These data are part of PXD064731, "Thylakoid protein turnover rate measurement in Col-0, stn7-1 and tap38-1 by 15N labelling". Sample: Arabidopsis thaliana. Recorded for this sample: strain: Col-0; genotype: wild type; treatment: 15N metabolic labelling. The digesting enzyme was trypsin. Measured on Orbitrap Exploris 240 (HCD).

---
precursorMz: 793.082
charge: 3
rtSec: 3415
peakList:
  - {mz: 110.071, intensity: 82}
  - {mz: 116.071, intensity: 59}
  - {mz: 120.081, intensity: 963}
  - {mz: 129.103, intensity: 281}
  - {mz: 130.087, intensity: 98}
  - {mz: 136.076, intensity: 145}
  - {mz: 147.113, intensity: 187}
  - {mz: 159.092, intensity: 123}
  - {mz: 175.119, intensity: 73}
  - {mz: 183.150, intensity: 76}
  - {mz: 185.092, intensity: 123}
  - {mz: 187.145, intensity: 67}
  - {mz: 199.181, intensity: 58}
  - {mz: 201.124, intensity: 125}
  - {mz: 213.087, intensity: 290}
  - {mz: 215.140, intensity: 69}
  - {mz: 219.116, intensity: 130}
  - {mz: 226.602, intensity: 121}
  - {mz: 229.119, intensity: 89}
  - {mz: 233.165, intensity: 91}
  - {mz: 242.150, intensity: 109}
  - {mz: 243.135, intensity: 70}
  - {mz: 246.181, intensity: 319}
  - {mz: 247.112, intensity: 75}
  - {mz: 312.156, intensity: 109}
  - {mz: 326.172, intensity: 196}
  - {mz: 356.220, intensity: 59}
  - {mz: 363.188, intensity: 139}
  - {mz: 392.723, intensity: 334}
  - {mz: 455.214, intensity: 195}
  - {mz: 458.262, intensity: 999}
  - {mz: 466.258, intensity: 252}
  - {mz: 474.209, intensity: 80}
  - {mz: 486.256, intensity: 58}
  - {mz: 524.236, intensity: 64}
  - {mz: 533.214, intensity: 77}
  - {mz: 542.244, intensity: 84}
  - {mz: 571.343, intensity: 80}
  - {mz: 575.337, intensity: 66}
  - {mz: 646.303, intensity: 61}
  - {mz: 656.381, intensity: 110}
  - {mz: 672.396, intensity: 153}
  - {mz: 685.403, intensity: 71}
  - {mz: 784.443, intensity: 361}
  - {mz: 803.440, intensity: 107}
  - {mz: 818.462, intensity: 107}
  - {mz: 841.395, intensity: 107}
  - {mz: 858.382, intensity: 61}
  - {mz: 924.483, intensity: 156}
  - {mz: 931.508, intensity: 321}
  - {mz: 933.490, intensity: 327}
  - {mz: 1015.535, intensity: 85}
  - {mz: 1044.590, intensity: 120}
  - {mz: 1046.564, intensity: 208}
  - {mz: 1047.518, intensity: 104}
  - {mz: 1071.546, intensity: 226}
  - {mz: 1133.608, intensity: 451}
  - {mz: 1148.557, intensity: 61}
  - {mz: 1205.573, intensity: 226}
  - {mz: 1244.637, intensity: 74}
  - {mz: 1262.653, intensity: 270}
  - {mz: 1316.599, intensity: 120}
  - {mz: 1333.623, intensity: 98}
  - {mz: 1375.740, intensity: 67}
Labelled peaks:
| m/z | ion |
|---|---|
| 147.113 | y1 +K |
| 246.181 | y2 +V |
| 458.262 | y4 +PD |
| 571.343 | y5 +I |
| 672.396 | y6 +T |
| 803.440 | y7 +M |
| 1047.518 | y9 +DE |
| 1148.557 | y10 +T |
| 1205.573 | y11 +G |
| 1333.623 | y12 +Q |
| 247.112 | b2 +M[+15.9949]V |
| 656.381 | b6 |
| 784.443 | b7 +Q |
| 392.723 | b7^2 |
| 931.508 | b8 +F |
| 466.258 | b8^2 |
| 1044.590 | b9 +I |
| 129.103 | y1-18 |
| 130.087 | y1-17 |
| 1316.599 | y12-17 |
| 219.116 | a2 |
| 185.092 | internal PD-28 |
| 187.145 | internal TI-28 |
| 213.087 | internal PD |
| 215.140 | internal TI |
| 242.150 | internal LQ |
| 312.156 | internal PDV |
| 326.172 | internal IPD |
| 120.081 | imm F |
Rank 1: M[+15.9949]VKPALQFIQGTDEMTIPDVK
Estimated confidence: 98%
Elemental formula: C105H173N25O33S2 | Calculated monoisotopic mass: 2376.2069 Da | Explained intensity: 61% | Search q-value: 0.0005 | Precursor neutral mass: 2376.224 Da | Peptide ends: one end was not made by the enzyme | Order taken from the database: M1-V2, K3-L6, D13-E14, P18-D19